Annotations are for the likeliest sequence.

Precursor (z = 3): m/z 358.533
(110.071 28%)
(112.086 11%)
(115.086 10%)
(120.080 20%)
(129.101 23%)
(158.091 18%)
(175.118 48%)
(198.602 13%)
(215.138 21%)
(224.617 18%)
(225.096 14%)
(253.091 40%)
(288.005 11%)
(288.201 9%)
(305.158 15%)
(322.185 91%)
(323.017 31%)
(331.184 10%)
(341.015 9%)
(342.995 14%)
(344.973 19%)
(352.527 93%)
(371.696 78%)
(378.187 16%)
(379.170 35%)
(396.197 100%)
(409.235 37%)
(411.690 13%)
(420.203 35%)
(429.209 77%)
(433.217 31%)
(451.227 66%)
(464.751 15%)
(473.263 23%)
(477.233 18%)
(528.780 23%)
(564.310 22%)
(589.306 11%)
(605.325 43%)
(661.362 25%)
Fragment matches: 175.12 is y(1), 322.19 is y(2), 451.23 is y(3), 564.31 is y(4), 661.36 is y(5), 331.18 is y(5)++, 409.24 is y(6)++, 473.26 is y(7)++, 158.09 is y(1)-NH3, 305.16 is y(2)-NH3, 433.22 is y(3)-H2O, 464.75 is y(7)-NH3++, 396.20 is b(3)-NH3, 198.60 is b(3)-NH3++, 352.53 is prec-H2O+++, 112.09 is immonium R-NH3, 120.08 is immonium F
Proposed sequence: QQRPLEFR (99%)
Modifications: none
Source protein: Myeloid leukemia factor 2 (MLF2, Q15773)
Residues: 205-212
Observed mass: 1072.577 Da

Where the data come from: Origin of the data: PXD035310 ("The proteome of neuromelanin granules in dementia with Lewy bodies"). Source species: Homo sapiens. For digestion, trypsin was used. The fragmentation method was HCD, and the measurements were made on Orbitrap Fusion Lumos.